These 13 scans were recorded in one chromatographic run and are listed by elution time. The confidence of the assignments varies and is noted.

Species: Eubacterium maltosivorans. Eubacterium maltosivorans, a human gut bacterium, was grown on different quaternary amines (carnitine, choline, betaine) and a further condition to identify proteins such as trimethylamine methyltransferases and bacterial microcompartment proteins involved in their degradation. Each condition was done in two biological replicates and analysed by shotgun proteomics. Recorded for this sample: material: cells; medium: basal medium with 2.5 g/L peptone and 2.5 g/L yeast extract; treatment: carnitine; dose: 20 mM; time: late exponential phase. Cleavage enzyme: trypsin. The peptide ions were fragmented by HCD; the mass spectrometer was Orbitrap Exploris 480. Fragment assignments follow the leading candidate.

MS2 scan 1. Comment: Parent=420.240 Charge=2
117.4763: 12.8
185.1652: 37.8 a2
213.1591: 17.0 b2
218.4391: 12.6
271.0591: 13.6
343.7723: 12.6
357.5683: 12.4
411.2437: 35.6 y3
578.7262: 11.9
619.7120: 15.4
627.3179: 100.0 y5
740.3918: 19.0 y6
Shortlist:
1) VITDHVR	95%

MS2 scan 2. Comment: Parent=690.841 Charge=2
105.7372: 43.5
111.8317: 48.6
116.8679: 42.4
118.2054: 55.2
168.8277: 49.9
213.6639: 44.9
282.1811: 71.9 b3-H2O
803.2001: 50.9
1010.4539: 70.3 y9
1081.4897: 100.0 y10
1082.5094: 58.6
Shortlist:
1) VSLADGNNYTAQK	60%
2) another sequence or form	40%

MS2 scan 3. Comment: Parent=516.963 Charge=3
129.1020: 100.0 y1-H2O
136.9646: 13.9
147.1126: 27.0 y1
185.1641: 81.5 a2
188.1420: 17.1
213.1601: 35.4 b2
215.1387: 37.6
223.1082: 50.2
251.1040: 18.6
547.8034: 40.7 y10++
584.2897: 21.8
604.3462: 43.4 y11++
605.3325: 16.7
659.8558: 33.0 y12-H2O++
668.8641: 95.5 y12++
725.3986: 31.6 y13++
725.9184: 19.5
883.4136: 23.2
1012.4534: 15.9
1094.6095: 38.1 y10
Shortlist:
1) VLEISGVGYRAEKK	90%

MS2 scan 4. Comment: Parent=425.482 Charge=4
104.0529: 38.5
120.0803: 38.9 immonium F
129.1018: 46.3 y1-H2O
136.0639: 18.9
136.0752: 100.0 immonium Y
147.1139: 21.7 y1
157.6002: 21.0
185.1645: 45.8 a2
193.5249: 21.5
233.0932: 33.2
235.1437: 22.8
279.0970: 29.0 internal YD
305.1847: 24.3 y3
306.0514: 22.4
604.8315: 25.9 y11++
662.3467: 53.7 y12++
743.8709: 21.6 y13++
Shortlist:
1) IVYDAFSKVNEKTGK	90%

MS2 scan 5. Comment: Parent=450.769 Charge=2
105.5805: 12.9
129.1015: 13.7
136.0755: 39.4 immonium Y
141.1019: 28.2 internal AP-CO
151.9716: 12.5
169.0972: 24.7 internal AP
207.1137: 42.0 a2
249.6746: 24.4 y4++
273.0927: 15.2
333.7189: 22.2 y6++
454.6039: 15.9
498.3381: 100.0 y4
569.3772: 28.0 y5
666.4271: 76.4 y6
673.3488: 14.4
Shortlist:
1) YAPAPLLR	90%

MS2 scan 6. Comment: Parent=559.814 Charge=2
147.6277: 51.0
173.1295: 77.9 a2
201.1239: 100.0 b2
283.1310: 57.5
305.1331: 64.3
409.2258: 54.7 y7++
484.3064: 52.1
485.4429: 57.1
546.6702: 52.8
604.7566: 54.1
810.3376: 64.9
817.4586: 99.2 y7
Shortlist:
1) SLTPGQQFIK	60%
2) another sequence or form	40%

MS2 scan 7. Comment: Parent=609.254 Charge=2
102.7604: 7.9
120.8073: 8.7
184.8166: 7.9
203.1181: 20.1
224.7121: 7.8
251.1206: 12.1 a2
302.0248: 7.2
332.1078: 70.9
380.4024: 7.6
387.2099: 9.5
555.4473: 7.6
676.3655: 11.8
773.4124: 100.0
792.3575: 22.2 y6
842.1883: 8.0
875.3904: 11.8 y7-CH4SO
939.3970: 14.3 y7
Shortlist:
1) FMM[Oxidation]DEEMLR	90%

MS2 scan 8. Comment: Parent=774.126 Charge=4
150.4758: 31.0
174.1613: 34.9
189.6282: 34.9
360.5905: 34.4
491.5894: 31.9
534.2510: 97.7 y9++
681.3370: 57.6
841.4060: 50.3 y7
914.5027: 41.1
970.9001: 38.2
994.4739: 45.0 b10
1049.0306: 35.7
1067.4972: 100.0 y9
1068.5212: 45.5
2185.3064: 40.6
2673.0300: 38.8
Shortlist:
1) DVAMHIAAANPTYVSKEEVPEAEVEHEK	60%
2) another sequence or form	40%

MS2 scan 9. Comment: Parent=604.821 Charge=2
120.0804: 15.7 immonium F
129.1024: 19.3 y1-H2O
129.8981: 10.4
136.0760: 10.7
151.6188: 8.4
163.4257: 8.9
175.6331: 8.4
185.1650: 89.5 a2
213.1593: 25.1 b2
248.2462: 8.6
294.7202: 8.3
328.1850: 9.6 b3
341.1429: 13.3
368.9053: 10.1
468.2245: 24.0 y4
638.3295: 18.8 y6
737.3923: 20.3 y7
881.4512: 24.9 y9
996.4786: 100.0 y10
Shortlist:
1) VLDGSVAVFCAK	90%

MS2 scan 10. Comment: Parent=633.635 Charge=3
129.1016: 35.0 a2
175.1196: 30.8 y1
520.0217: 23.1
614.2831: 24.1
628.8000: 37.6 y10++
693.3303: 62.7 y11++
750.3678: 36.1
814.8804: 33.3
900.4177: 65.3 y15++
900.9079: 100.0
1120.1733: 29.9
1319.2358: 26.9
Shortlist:
1) VGDEIEAFVYRDSQDR	90%

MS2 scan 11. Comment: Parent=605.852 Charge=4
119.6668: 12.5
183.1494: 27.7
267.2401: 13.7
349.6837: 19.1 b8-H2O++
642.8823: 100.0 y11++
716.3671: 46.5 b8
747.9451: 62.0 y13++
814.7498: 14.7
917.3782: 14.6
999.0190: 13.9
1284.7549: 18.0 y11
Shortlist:
1) RTGASVSGPIPLPTDKEVITILR	60%
2) another sequence or form	40%

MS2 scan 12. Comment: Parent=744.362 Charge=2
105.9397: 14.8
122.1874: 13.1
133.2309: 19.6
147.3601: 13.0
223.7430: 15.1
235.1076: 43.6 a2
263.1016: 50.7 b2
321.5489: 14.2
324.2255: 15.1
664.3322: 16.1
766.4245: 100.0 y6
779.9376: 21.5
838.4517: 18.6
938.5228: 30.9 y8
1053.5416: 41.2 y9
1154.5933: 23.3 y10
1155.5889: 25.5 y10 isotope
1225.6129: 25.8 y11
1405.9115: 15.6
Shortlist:
1) DFATDTAPFLFSR	90%

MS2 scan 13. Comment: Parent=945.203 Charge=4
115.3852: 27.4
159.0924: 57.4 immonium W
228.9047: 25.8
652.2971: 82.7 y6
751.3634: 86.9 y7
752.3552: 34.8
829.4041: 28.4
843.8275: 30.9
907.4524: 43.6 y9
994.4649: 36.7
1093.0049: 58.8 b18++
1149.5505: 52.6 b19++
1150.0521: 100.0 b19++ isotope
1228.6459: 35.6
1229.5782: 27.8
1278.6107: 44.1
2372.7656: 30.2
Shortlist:
1) EFTQIYPKPGWVEHDPMEIWATQSGVVSEAM[Oxidation]AK	60%
2) another sequence or form	40%